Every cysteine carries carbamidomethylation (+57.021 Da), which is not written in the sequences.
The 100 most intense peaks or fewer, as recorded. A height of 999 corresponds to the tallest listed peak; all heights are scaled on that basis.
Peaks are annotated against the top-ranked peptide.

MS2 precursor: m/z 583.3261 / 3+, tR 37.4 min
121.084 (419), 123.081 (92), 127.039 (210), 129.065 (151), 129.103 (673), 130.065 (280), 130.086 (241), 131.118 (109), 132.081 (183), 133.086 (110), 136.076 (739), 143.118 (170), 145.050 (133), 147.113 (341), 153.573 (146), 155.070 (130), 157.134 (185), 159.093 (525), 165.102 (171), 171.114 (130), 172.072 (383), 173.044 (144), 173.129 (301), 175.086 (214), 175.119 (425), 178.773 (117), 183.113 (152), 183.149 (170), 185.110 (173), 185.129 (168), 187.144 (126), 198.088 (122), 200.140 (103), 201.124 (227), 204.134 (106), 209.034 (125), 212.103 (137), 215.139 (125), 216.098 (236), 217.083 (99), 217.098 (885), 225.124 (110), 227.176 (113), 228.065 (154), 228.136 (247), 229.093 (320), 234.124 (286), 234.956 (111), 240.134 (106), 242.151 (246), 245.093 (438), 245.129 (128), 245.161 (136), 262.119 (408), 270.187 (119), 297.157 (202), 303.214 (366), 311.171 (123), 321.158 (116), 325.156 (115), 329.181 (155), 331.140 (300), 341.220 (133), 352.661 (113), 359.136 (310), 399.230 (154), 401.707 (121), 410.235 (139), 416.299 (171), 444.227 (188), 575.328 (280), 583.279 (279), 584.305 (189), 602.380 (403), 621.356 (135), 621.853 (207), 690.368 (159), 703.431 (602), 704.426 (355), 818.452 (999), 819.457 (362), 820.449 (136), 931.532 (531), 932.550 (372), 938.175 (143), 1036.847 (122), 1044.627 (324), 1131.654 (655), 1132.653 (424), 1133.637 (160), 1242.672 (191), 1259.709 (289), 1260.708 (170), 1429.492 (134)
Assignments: 129.103: y1-H2O, 130.086: y1-NH3, 147.113: y1, 159.093: imm W, 200.140: y3-NH3^2, 228.136: int(GGI), 229.093: int(NGG), 234.124: a2, 245.093: b2-NH3, 262.119: b2, 303.214: y2, 311.171: int(IQS-H2O), 329.181: int(IQS), 359.136: b4-NH3, 416.299: y3, 602.380: y4, 621.356: y10-H2O^2, 621.853: y10-NH3^2, 703.431: y5, 818.452: y6, 819.457: y6 iso1, 931.532: y7, 1044.627: y8, 1131.654: y9, 1132.653: y9 iso1, 1242.672: y10-NH3, 1259.709: y10, 1260.708: y10 iso1
Proposed sequence: FNGGIQSLLDTWIRK [0.90]
Modified residues: none
Chemical formula: C80H126N22O22
Mass error: +8.4 ppm
Share of listed intensity explained: 44%
Bond coverage: 11 of 14
Measured neutral mass: 1746.956 Da
Order not shown by the fragments: F1-N2, G3-I5

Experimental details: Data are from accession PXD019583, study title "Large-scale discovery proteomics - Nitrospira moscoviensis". Derived from Nitrospira moscoviensis. The sample: strain: M-1; genome: NZ_CP011801.1; material: cells; medium: NOB mineral salts medium with nitrite; setting: membrane bioreactor, steady state; extract: membrane protein fraction (DDM solubilised). Digestion of the proteins employed trypsin. Data were collected on Q Exactive.